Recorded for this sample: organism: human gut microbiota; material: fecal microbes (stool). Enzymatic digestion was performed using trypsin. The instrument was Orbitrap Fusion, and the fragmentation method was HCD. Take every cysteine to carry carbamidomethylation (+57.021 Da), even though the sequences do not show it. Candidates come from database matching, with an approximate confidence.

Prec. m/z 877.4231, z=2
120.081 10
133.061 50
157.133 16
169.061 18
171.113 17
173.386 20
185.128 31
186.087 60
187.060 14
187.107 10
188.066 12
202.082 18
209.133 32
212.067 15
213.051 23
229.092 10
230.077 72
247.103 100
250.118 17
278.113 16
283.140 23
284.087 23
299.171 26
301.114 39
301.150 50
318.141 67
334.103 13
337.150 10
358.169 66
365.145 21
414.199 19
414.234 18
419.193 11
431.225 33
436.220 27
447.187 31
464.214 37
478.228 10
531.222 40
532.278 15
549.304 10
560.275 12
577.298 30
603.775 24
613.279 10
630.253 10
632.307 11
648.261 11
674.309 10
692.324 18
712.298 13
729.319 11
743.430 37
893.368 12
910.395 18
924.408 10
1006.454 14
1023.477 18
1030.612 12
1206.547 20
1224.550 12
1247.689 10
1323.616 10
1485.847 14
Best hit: VSNYIDW(+31.99)INSVIANN (confidence 0.90)
Theoretical neutral mass: 1752.8319 Da
Share of listed intensity explained: 67%
Backbone bonds with an ion: 12 of 14
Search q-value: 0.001
Assignments: 133.061: y1; 157.133: IA-28 internal; 185.128: IA internal; 186.087: AN internal; 187.107: b2; 202.082: SN internal; 229.092: y2-18; 230.077: y2-17; 247.103: y2; 250.118: NY-28 internal; 278.113: NY internal; 283.140: b3-18; 299.171: IAN internal; 301.114: y3-17; 301.150: b3; 318.141: y3; 334.103: DW(+31.99) internal; 365.145: SNY internal; 414.199: y4-17; 414.234: INSV internal; 431.225: y4; 436.220: a4; 447.187: b4-17; 464.214: b4; 478.228: SNYI internal; 549.304: a5; 560.275: b5-17; 577.298: b5; 674.309: b6-18; 692.324: b6; 893.368: b7-17; 910.395: b7; 1006.454: b8-17; 1023.477: b8; 1206.547: b10-18; 1224.550: b10; 1323.616: b11